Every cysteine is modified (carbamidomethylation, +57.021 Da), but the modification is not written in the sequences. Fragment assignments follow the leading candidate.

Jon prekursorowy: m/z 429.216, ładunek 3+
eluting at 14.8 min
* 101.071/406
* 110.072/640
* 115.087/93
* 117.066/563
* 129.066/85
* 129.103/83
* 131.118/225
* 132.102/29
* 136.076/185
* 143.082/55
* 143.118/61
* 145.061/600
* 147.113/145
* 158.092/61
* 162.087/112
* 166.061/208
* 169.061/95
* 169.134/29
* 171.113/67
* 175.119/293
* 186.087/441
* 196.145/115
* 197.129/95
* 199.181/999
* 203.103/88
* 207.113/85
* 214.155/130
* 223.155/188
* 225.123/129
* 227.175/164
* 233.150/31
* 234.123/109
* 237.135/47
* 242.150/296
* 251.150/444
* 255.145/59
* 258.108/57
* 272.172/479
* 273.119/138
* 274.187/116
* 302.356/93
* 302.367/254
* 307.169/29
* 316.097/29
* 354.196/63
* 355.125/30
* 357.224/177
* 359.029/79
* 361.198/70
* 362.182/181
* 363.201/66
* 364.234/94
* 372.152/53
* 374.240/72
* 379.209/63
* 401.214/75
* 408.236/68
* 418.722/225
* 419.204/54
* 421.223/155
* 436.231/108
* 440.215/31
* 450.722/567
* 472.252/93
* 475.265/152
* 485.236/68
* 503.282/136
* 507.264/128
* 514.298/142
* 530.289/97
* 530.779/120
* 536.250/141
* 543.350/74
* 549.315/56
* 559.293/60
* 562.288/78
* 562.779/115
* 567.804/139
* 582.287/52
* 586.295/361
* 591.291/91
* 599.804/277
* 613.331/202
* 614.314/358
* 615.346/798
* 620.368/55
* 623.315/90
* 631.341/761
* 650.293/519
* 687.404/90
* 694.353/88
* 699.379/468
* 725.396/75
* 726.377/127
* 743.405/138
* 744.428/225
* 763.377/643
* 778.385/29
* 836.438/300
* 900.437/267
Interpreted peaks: 101.071: Imm-Q, 110.072: Imm-H, 117.066: a2, 145.061: b2, 158.092: y1-NH3, 175.119: y1, 273.119: b3, 274.187: y2, 357.224: y3-CH4SO, 364.234: int IHL, 379.209: int QIH, 418.722: y7-CH4SO++, 421.223: y3, 436.231: int GQIH, 450.722: y7++, 472.252: y4-CH4SO, 475.265: y8-CH4SO++, 507.264: y8++, 536.250: y4, 562.288: y9-H2O++, 562.779: y9-NH3++, 567.804: y10-CH4SO++, 586.295: y5-CH4SO, 591.291: y10-NH3++, 599.804: y10++, 650.293: y5, 699.379: y6-CH4SO, 763.377: y6, 836.438: y7-CH4SO, 900.437: y7
Rank 1: SGQIHLNDM(ox)VR
Probability correct: 99%
Runners-up: none
Theoretical neutral mass: 1284.6245 Da; Explained intensity: 43%; Backbone bonds with an ion: 10 of 10; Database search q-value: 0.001; Precursor neutral mass: 1284.626 Da; Residues the ladder does not order: none

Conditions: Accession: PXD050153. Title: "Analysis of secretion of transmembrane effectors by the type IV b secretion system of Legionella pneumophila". Organism: Legionella pneumophila. Proteins were proteolysed with trypsin. For these measurements the instrument was Q Exactive and fragmentation was done by HCD.